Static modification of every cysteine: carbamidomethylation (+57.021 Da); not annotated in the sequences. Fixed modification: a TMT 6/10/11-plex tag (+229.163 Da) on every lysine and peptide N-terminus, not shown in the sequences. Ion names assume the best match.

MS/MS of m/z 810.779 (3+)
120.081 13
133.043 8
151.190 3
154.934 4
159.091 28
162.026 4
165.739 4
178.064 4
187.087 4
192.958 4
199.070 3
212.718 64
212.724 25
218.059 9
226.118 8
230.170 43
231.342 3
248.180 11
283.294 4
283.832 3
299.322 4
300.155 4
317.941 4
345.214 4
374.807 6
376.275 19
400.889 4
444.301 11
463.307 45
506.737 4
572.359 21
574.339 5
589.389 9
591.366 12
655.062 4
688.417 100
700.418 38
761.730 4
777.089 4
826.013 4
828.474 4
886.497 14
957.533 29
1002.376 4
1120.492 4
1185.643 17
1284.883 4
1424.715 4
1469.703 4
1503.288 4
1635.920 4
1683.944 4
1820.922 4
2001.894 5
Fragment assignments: 376.28 is y1 +K; 463.31 is y2 +S; 591.37 is y3 +Q; 688.42 is y4 +P; 444.30 is b2 +TL; 572.36 is b3 +Q; 700.42 is b4 +Q; 886.50 is b5 +W; 957.53 is b6 +A; 1185.64 is b8 +LD; 574.34 is y3-NH3; 218.06 is GC internal; 226.12 is PQ internal; 300.16 is ALD internal; 133.04 is immonium C(cam); 159.09 is immonium W; 230.17 is whole tag
Proposed sequence: TLQQWALDLGCQVPQSK 99%
Modifications: only the fixed ones
Calculated monoisotopic mass: 2429.3143 Da
Explained intensity: 62%
Neutral mass: 2429.315 Da
Order not fixed by the main ion series: T1-L2, L7-D8, L9-V13

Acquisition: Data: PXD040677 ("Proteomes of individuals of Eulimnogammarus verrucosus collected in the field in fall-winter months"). Conditions of this sample: organism: Eulimnogammarus verrucosus; material: whole body; setting: lake littoral, field collected. Digestion of the proteins employed trypsin. The data come from Q Exactive HF. Fragments with a clear isotope pattern were recalculated as singly charged ions.